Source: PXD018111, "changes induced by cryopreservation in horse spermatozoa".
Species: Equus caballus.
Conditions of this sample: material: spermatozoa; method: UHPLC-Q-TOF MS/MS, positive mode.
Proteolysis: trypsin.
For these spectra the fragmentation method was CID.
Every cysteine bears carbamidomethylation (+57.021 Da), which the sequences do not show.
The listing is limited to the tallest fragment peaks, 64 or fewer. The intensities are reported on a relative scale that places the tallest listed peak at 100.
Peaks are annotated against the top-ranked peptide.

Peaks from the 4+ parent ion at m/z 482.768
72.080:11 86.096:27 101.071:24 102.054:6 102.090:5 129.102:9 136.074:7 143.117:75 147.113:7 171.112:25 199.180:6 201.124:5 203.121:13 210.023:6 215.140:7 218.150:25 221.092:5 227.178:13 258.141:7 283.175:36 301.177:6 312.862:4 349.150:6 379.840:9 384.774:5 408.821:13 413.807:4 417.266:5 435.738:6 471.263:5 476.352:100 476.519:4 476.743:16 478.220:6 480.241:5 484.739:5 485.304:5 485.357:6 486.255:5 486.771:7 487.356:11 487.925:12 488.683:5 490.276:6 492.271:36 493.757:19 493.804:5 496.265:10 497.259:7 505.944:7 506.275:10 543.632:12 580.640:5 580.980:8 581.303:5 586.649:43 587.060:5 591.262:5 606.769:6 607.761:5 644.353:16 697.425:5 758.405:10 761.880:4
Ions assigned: 147.113 -> y1; 218.150 -> y2; 758.405 -> y14^2; 505.944 -> y14^3; 543.632 -> y15^3; 586.649 -> y16^3; 171.112 -> b2; 129.102 -> y1-H2O; 201.124 -> y2-NH3; 143.117 -> a2; 486.255 -> EKDI internal; 86.096 -> L/I immonium; 102.054 -> E immonium; 506.275 -> y14^3 M+1
Proposed peptide: GIEIGTKGEKDIEKPDAK (85%); none of these (15%)
Molecular formula: C83H142N22O30
Cleavages seen: 5 of 17
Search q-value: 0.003
Protein match: Cylicin N-terminal domain-containing protein (LOC100062681, A0A3Q2IFN4)
Position in protein: 160-177
Protein's organism: Equus caballus
Neutral mass: 1927.043 Da
Residues the ladder does not order: G1-I2, G5-D16